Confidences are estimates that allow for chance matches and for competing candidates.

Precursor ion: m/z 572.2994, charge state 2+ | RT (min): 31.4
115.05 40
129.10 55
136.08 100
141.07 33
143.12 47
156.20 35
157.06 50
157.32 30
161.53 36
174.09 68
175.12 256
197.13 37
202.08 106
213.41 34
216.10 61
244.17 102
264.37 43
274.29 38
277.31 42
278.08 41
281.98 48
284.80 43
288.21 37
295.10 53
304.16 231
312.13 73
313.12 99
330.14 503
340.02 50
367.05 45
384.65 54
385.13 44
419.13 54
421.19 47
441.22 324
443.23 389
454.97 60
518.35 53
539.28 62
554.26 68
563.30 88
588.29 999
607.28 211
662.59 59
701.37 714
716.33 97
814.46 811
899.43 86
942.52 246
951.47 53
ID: NSQLIFHQ[+0.9840]R
Match confidence: 99%
Mods: deamidation on Q8
Elemental formula: C50H78N16O15
Mass error: +0.9 ppm
Bond coverage: 7 of 8
Protein: Zinc finger protein 18 (ZNF18, P17022)
Position in protein: 420-428
Residues whose order the peaks leave open: N1-S2
Labelled peaks:
175.12 → y(1)
304.16 → y(2)
441.22 → y(3)
588.29 → y(4)
701.37 → y(5)
814.46 → y(6)
942.52 → y(7)
202.08 → b(2)
330.14 → b(3)
443.23 → b(4)
312.13 → b(3)-H2O
313.12 → b(3)-NH3
539.28 → b(5)-NH3
951.47 → b(8)-H2O
174.09 → a(2)
563.30 → parent-H2O++
216.10 → internal-SQ

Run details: Material from Homo sapiens was analysed. Protein digestion was performed with trypsin. Method used for fragmentation: HCD.